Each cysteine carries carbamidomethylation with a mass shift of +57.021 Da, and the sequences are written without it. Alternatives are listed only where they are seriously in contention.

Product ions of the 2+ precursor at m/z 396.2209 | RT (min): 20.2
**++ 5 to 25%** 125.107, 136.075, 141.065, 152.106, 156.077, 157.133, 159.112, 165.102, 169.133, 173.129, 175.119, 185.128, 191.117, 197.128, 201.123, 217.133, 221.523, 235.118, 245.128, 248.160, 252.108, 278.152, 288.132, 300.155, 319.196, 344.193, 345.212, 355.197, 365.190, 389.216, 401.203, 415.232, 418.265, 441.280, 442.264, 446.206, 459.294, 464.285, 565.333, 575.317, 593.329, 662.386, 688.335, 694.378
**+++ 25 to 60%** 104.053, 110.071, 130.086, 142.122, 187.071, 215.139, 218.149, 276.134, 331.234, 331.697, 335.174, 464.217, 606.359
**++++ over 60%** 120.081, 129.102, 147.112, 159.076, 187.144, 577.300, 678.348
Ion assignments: 147.112 [y(1) +K] | 278.152 [y(2) +M] | 335.174 [y(3) +G] | 464.217 [y(4) +E] | 577.300 [y(5) +I] | 678.348 [y(6) +T] | 215.139 [b(2) +LT] | 129.102 [y(1)-H2O] | 130.086 [y(1)-NH3] | 446.206 [y(4)-H2O] | 197.128 [b(2)-H2O] | 187.144 [a(2)] | 300.155 [int IEG] | 401.203 [int TIEG] | 104.053 [M immonium]
First choice: LTIEGMK
Probability: 0.99
Other contenders: nothing close
Modifications: none
Chemical formula: C34H62N8O11S
Monoisotopic mass: 790.4259 Da
Precursor error: +1.7 ppm
Intensity explained: 42%
Observed mass: 790.427 Da
Residues the ladder does not order: none

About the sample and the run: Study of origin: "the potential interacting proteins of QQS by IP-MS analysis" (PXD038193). Source species: Arabidopsis thaliana. The sample: material: anthers; time: flower stage 12-15; genotype: QQS overexpression (35S:QQS-GFP); extract: anti-GFP immunoprecipitation. Protein cleavage by trypsin. The spectra come from LTQ, and fragmentation was by HCD.